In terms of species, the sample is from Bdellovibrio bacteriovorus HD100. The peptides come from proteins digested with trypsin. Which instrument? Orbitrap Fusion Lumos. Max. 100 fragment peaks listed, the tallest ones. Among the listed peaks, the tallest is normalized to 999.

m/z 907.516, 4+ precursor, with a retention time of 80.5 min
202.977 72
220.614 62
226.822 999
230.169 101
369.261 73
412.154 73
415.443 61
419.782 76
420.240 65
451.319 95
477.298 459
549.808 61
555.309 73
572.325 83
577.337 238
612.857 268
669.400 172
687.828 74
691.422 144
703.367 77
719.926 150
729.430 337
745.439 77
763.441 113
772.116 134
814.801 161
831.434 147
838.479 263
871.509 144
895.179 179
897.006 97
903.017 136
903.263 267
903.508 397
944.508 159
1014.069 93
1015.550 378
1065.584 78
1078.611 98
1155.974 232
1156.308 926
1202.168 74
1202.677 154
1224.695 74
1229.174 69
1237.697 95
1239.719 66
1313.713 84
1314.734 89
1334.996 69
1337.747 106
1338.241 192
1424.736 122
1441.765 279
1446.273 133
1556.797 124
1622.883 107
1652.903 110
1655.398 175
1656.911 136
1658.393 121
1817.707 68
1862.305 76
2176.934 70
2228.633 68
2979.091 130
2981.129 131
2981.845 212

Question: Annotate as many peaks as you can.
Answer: 369.261 b1(2+); 419.782 b2(2+); 477.298 b3(2+); 555.309 y4-NH3; 572.325 y4; 577.337 b5(2+); 612.857 b6(2+); 669.400 b7(2+); 703.367 y5; 719.926 b8(2+); 729.430 b12(3+); 763.441 b9(2+); 772.116 b13(3+); 814.801 b14(3+); 831.434 y6; 838.479 b15(3+); 871.509 b16(3+); 895.179 b17(3+); 903.017 parent-H2O(4+); 903.263 parent-NH3(4+); 903.508 parent-NH3(4+) M+1; 944.508 y7; 1015.550 y8; 1202.168 y18(2+); 1202.677 y18(2+) M+1; 1224.695 b6; 1229.174 y19-NH3(2+); 1237.697 y19(2+); 1313.713 y11; 1337.747 y21(2+); 1338.241 y21(2+) M+1; 1424.736 y12-NH3; 1441.765 y12; 1556.797 y13

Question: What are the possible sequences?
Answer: [TMTpro]-K[TMTpro]TDAEALTSLK[TMTpro]DQQAVAIQMHFLR
Assignment confidence: 99%

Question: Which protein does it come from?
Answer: Chalcone isomerase domain-containing protein (Bd1761, Q6MM80), residues 104 to 127.

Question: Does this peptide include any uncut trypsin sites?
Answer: 2 skipped, after K1 and K11.